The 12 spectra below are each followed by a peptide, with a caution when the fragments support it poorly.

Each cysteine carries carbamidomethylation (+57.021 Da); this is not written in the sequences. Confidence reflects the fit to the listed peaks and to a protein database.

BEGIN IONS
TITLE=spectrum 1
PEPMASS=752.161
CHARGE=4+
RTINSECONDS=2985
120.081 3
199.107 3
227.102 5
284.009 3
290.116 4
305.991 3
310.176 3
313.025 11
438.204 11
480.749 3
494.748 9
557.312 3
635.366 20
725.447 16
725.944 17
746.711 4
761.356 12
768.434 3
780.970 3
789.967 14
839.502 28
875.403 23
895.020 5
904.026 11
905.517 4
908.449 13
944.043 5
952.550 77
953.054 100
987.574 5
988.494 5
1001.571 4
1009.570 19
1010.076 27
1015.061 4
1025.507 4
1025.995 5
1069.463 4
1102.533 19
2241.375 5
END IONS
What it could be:
1. AIRESGM[+15.9949]NLNPEVEGTLIRVPIPQVTR - fairly confident
Cleavages seen: 8 of 26
From protein: Ribosome-recycling factor, mitochondrial (MRRF, Q96E11)
Residues: 161-187
Observed mass: 3004.615 Da
Assigned peaks: 199.11 -> int(PE-CO), 227.10 -> int(PE), 438.20 -> b8^2+, 494.75 -> b9^2+, 635.37 -> y17^3+, 725.45 -> y13^2+, 725.94 -> y13^2+ isotope, 761.36 -> b7, 780.97 -> y14-H2O^2+, 789.97 -> y14^2+, 839.50 -> y15^2+, 875.40 -> b8, 895.02 -> y16-H2O^2+, 904.03 -> y16^2+, 944.04 -> y17-NH3^2+, 952.55 -> y17^2+, 953.05 -> y17^2+ isotope, 988.49 -> b9, 1009.57 -> y18^2+, 1010.08 -> y18^2+ isotope, 1102.53 -> b10

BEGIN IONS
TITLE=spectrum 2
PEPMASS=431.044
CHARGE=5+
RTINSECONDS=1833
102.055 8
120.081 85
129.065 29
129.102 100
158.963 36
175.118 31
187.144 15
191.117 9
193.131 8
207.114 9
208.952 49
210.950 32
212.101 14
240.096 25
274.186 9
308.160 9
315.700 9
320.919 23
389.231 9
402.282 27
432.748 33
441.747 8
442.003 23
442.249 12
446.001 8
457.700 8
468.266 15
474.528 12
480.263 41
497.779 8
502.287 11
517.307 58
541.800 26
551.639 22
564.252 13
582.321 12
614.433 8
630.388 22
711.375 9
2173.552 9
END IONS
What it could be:
1. EQIKVLNDKFASFIDKVR with an M+1 precursor - leaning
2. EQIKVLN[+0.9840]DKFASFIDKVR - doubtful
From protein: Keratin, type II cytoskeletal 74 (KRT74, Q7RTS7)
Residues: 142-159
Observed mass: 2150.184 Da (M+1 peak)
Assigned peaks, taking the likeliest candidate: 102.06 -> a1, 120.08 -> immonium F, 175.12 -> y1, 193.13 -> y3-NH3^2+, 240.10 -> b2-H2O, 274.19 -> y2, 315.70 -> y5^2+, 389.23 -> y6^2+, 402.28 -> y3, 432.75 -> y7^2+, 468.27 -> y8^2+, 517.31 -> y4, 541.80 -> y9^2+, 630.39 -> y5, 711.38 -> y12-H2O^2+

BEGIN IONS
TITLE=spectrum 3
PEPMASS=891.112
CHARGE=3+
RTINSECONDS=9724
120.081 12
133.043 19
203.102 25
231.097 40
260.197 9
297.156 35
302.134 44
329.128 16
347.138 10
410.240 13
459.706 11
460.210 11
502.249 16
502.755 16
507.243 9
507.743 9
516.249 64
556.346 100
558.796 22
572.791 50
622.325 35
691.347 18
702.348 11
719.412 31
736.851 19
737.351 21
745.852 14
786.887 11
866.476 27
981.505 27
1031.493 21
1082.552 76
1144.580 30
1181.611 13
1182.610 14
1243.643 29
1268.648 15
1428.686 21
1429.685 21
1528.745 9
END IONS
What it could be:
1. TEALN[+0.9840]HHNLLVCSVTDFYPAQIK - leaning
2. TEALNHHN[+0.9840]LLVCSVTDFYPAQIK - doubtful
Observed mass: 2670.314 Da
Assigned peaks, taking the likeliest candidate: 120.08 -> immonium F, 133.04 -> immonium C(cam), 203.10 -> a2, 231.10 -> b2, 260.20 -> y2, 297.16 -> int(PAQ), 302.13 -> b3, 329.13 -> int(VCS-H2O), 347.14 -> int(VCS), 410.24 -> int(PAQI), 459.71 -> b8^2+, 460.21 -> b8^2+ isotope, 502.25 -> int(HHNL), 507.24 -> b9-H2O^2+, 507.74 -> b9-H2O^2+ isotope, 516.25 -> b9^2+, 556.35 -> y5, 572.79 -> b10^2+, 622.33 -> b11^2+, 719.41 -> y6, 736.85 -> b13-H2O^2+, 737.35 -> b13-H2O^2+ isotope, 745.85 -> b13^2+, 866.48 -> y7, 981.51 -> y8, 1031.49 -> b9, 1082.55 -> y9, 1144.58 -> b10, 1181.61 -> y10, 1182.61 -> y10 isotope, 1243.64 -> b11, 1268.65 -> y11, 1428.69 -> y12, 1429.69 -> y12 isotope

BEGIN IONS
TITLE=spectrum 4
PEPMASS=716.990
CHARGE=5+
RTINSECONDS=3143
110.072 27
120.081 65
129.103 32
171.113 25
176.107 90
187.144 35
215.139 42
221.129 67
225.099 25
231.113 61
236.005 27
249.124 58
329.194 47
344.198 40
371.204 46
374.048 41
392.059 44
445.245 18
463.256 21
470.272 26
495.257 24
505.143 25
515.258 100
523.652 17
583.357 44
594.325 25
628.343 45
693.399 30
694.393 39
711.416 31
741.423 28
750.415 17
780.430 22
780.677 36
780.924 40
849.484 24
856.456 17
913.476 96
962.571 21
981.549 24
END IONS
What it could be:
1. FTITPPTAQVVGVLKIQVHYYEDGNVQLVSHK - tentative
Observed mass: 3579.914 Da
Assigned peaks: 110.07 -> immonium H, 120.08 -> immonium F, 129.10 -> y1-H2O, 221.13 -> a2, 231.11 -> b2-H2O, 249.12 -> b2, 344.20 -> b3-H2O, 371.20 -> y3, 445.25 -> b4-H2O, 463.26 -> b4, 470.27 -> y4, 495.26 -> int(PPTAQ), 583.36 -> y5, 594.33 -> int(PPTAQV), 693.40 -> y6-H2O, 694.39 -> y6-NH3, 711.42 -> y6, 981.55 -> y9

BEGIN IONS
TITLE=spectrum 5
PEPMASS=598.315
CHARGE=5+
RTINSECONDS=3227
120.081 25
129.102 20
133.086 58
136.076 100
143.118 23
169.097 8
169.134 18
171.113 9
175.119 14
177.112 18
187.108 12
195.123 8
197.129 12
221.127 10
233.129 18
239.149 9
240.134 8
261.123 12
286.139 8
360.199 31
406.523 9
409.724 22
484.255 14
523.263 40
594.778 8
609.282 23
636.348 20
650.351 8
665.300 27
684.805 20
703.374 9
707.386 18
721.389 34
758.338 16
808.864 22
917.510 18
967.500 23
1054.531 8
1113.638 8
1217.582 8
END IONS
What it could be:
1. SPLPTPGAPVPVPAATGPYYSPYALYGQR - fairly confident
Cleavages seen: 11 of 28
From protein: Zinc finger protein 503 (ZNF503, Q96F45)
Residues: 608-636
Observed mass: 2986.539 Da
Assigned peaks: 136.08 -> immonium Y, 169.10 -> int(AP), 169.13 -> int(PV-CO), 175.12 -> y1, 197.13 -> int(PV), 233.13 -> int(PY-CO), 240.13 -> int(PAA), 261.12 -> int(PY), 360.20 -> y3, 484.26 -> y8^2+, 523.26 -> y4, 636.35 -> y5, 650.35 -> b7, 703.37 -> b8-H2O, 707.39 -> y6, 721.39 -> b8, 917.51 -> b10, 967.50 -> y8, 1054.53 -> y9, 1113.64 -> b12

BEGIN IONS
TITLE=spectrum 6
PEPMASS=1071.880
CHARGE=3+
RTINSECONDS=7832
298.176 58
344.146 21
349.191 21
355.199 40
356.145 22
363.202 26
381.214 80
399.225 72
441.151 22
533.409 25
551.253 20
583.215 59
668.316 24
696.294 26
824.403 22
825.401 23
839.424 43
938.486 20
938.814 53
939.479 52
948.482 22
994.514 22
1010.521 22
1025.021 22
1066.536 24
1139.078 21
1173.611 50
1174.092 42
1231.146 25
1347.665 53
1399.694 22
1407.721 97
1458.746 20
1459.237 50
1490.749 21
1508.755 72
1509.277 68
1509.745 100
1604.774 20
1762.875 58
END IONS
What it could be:
1. PVTTPEEIAQVATISANGDKEIGNIISDAMK with an M+1 precursor - fairly confident
Cleavages seen: 12 of 30
From protein: 60 kDa heat shock protein, mitochondrial (HSPD1, P10809)
Residues: 161-191
Observed mass: 3212.618 Da (M+1 peak)
Assigned peaks: 298.18 -> b3, 349.19 -> y3, 356.15 -> int(PEE), 381.21 -> b4-H2O, 399.23 -> b4, 551.25 -> y5, 938.49 -> b9, 948.48 -> y9, 1066.54 -> b10, 1173.61 -> y23^2+, 1407.72 -> y27^2+, 1459.24 -> b29-H2O^2+, 1490.75 -> y14, 1508.76 -> y29^2+, 1604.77 -> y15, 1762.88 -> y17

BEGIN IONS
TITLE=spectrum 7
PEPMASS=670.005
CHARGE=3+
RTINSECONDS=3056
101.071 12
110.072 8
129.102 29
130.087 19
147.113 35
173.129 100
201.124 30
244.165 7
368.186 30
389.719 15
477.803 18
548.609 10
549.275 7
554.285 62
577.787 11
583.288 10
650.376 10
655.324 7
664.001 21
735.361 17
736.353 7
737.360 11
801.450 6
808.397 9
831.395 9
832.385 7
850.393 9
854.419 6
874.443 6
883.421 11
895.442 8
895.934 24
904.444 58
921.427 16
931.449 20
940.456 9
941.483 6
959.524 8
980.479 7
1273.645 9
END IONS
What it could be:
1. TVTTRIEGTQADTRESDK - fairly confident
Cleavages seen: 7 of 17
From protein: Exocyst complex component 3 (EXOC3, O60645)
Residues: 255-272
Observed mass: 2006.993 Da
Assigned peaks: 101.07 -> immonium Q, 129.10 -> y1-H2O, 130.09 -> y1-NH3, 147.11 -> y1, 173.13 -> a2, 201.12 -> b2, 368.19 -> y6^2+, 664.00 -> precursor-H2O^3+, 735.36 -> y6, 801.45 -> b7, 832.39 -> y7-H2O, 850.39 -> y7, 895.44 -> y16-H2O^2+, 895.93 -> y16-NH3^2+, 904.44 -> y16^2+, 921.43 -> y8, 931.45 -> b17^2+, 959.52 -> b9, 1273.65 -> b12

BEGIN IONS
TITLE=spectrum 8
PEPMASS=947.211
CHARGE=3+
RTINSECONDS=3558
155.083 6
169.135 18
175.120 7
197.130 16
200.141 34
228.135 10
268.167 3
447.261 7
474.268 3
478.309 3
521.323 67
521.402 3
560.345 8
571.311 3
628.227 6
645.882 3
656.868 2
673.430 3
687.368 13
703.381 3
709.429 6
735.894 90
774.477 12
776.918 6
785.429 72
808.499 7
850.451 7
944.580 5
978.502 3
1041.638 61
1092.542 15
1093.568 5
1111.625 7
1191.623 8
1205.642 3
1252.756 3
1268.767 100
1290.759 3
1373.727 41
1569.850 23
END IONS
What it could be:
1. QRAILYKRLKVPPAINQFTQALDR - fairly confident
Cleavages seen: 10 of 23
From protein: Large ribosomal subunit protein eL8 (RPL7A, P62424)
Residues: 66-89
Observed mass: 2838.611 Da
Assigned peaks: 169.14 -> int(VP-CO), 175.12 -> y1, 197.13 -> int(VP), 200.14 -> int(IN-CO), 228.14 -> int(IN), 474.27 -> y4, 687.37 -> y12^2+, 703.38 -> y6, 735.89 -> y13^2+, 776.92 -> y14-NH3^2+, 785.43 -> y14^2+, 850.45 -> y7, 978.50 -> y8, 1092.54 -> y9, 1205.64 -> y10, 1373.73 -> y12, 1569.85 -> y14

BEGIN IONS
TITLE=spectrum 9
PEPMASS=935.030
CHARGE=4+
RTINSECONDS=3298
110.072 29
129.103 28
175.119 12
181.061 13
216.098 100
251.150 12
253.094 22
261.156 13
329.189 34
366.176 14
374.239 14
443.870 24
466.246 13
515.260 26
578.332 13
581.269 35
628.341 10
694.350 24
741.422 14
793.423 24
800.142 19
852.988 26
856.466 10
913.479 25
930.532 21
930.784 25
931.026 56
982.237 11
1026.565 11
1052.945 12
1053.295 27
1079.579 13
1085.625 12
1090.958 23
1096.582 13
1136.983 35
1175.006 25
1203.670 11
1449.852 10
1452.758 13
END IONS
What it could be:
1. SQIHDIVLVGGSTRIPKIQKLLQDFFNGKELNK with an M+1 precursor - fairly confident
Cleavages seen: 9 of 32
From protein: Heat shock cognate 71 kDa protein (HSPA8, P11142)
Residues: 329-361
Observed mass: 3736.091 Da (M+1 peak)
Assigned peaks: 110.07 -> immonium H, 129.10 -> y1-H2O, 216.10 -> b2, 261.16 -> y2, 366.18 -> int(IHD), 374.24 -> y3, 466.25 -> b4, 581.27 -> b5, 694.35 -> b6, 793.42 -> b7, 930.53 -> precursor-NH3^4+, 930.78 -> precursor-NH3^4+ isotope, 931.03 -> precursor-NH3^4+ 2nd isotope, 1090.96 -> y29^3+, 1096.58 -> y9, 1452.76 -> y12

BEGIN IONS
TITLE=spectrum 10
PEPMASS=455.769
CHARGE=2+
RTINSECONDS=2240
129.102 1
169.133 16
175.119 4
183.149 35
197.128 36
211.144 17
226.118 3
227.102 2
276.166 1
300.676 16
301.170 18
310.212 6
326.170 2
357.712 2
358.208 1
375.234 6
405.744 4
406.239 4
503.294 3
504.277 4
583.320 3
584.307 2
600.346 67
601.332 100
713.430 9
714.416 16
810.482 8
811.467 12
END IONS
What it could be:
1. VPIPQ[+0.9840]VTR - fairly confident
Cleavages seen: 7 of 7
From protein: Ribosome-recycling factor, mitochondrial (MRRF, Q96E11)
Residues: 180-187
Observed mass: 909.523 Da
Assigned peaks: 169.13 -> a2, 175.12 -> y1, 183.15 -> int(PI-CO), 197.13 -> b2, 211.14 -> int(PI), 227.10 -> int(PQ[+0.9840]), 276.17 -> y2, 301.17 -> y5^2+, 310.21 -> b3, 326.17 -> int(PQ[+0.9840]V), 357.71 -> y6^2+, 358.21 -> y3-NH3, 375.23 -> y3, 406.24 -> y7^2+, 504.28 -> y4, 583.32 -> y5-H2O, 584.31 -> y5-NH3, 601.33 -> y5, 714.42 -> y6, 811.47 -> y7

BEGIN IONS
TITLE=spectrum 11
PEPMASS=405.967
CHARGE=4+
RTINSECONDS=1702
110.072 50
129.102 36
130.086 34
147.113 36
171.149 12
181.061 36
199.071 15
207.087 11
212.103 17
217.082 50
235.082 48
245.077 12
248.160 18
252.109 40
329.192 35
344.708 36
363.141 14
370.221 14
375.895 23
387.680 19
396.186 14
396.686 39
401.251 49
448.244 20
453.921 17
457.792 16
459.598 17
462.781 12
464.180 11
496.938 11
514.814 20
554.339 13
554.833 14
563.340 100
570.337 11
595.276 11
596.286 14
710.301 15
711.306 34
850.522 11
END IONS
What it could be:
1. DENHPNLIRVNATK - confident
Cleavages seen: 8 of 13
From protein: Glycolipid transfer protein (GLTP, Q9NZD2)
Residues: 117-130
Observed mass: 1619.839 Da
Assigned peaks: 110.07 -> immonium H, 129.10 -> y1-H2O, 130.09 -> y1-NH3, 147.11 -> y1, 212.10 -> int(PN), 217.08 -> a2, 245.08 -> b2, 248.16 -> y2, 252.11 -> int(NH), 344.71 -> y6^2+, 370.22 -> int(RVN), 375.90 -> y10^3+, 401.25 -> y7^2+, 457.79 -> y8^2+, 459.60 -> y12^3+, 514.81 -> y9^2+, 554.34 -> y10-H2O^2+, 563.34 -> y10^2+

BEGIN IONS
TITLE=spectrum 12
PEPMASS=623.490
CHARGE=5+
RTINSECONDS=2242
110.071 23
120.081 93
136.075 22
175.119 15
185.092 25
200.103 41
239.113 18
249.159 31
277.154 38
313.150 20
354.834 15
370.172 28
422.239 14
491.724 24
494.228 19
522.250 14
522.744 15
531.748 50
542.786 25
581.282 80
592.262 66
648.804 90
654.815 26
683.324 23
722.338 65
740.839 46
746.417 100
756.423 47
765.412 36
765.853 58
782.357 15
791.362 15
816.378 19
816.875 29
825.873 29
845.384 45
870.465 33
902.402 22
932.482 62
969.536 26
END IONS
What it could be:
1. HTM[+15.9949]HVGRGGDVFGDTSFLSNHGGSSGSTHR - fairly confident
Cleavages seen: 10 of 29
From protein: Cdc42 effector protein 1 (CDC42EP1, Q00587)
Residues: 47-76
Observed mass: 3112.414 Da
Assigned peaks: 110.07 -> immonium H, 120.08 -> immonium F, 175.12 -> y1, 239.11 -> b2, 491.72 -> y10^2+, 592.26 -> y12^2+, 648.80 -> y13^2+, 722.34 -> y14^2+, 765.85 -> y15^2+, 816.38 -> y16^2+, 816.88 -> y16^2+ isotope, 845.38 -> y9, 902.40 -> y18^2+

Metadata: The sample analysed here came from Homo sapiens. Proteolysis: trypsin. Fragment ions were generated by HCD.